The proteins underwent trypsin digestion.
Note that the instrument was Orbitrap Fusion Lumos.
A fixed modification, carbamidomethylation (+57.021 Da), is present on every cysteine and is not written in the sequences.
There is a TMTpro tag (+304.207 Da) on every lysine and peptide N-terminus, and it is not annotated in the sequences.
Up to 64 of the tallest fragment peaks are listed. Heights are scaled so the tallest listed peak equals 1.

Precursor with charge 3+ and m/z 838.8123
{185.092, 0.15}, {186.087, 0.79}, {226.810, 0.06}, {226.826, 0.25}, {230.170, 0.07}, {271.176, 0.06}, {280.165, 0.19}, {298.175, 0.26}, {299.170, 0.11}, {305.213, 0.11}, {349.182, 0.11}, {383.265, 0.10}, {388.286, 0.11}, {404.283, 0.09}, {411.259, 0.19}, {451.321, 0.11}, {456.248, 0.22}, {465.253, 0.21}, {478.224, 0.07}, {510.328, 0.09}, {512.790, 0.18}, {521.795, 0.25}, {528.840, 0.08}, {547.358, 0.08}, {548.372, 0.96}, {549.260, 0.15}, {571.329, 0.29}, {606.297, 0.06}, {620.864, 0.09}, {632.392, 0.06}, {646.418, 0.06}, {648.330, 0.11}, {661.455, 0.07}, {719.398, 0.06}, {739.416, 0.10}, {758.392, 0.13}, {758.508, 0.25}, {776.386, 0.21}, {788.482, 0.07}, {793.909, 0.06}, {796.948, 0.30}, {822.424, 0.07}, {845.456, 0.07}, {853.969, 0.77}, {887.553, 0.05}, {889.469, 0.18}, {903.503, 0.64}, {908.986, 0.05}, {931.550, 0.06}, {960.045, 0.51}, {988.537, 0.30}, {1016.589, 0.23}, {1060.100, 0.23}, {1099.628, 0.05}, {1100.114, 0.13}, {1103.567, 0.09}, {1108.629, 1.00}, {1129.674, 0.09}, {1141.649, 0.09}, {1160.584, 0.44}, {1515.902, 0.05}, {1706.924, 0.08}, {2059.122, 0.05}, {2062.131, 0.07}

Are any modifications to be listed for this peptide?
None to report.

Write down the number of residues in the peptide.
18 amino acid residues.

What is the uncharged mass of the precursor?
The neutral mass is 2513.415 Da, from (m/z − 1.00728) × 3.

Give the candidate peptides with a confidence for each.
LGHTDTLVVCDAGLPIPK
Est. probability: 99%
Also possible: -

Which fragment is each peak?
y2: 548.37
b8^2+: 571.33
b7^2+: 521.80
y4: 758.51
b6-H2O^2+: 456.25
b6^2+: 465.25
b7-H2O^2+: 512.79
b11^2+: 758.39
y1: 451.32
whole tag: 305.21
b9^2+: 620.86
b8: 1141.65
y3: 661.46
b13^2+: 822.42
b12^2+: 793.91

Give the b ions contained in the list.
b6, b7, b8, b9, b11, b12 and b13.

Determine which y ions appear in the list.
y1, y2, y3 and y4.

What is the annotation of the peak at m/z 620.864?
m/z 620.864 is due to b9^2+, that is, the first 9 residues (LGHTDTLVV), charge 2+.